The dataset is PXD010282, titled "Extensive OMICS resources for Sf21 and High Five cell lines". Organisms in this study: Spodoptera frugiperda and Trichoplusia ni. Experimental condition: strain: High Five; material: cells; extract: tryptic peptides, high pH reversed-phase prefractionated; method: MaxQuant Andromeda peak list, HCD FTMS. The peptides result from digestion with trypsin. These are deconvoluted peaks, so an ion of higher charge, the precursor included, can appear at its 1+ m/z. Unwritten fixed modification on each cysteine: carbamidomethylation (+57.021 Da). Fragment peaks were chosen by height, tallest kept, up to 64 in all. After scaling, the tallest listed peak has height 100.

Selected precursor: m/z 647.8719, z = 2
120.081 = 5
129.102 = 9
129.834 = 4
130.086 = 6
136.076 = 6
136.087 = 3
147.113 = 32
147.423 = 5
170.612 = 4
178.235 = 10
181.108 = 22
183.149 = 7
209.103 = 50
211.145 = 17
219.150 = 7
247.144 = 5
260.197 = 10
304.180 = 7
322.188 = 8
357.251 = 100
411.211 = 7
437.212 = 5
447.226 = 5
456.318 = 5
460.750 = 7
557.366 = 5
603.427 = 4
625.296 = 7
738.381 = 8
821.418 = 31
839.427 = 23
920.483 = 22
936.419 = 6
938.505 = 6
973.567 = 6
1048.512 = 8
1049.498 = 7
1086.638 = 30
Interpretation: HALDSTITVPLK (0.99)
Modified residues: none
Calculated monoisotopic mass: 1293.7293 Da
Precursor mass error: -0.0 ppm
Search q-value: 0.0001
Precursor neutral mass: 1293.729 Da
Peak identities: y1 = 147.113, y2 = 260.197, y3 = 357.251, y4 = 456.318, y5 = 557.366, y9 = 973.567, y10 = 1086.638, b2 = 209.103, b3 = 322.188, b4 = 437.212, b6 = 625.296, b7 = 738.381, b8 = 839.427, y1-H2O = 129.102, y1-NH3 = 130.086, b3-H2O = 304.180, b8-H2O = 821.418, b8-H2O++ = 411.211, b9-H2O = 920.483, b9-H2O++ = 460.750, a2 = 181.108, int PL-CO = 183.149, int PL = 211.145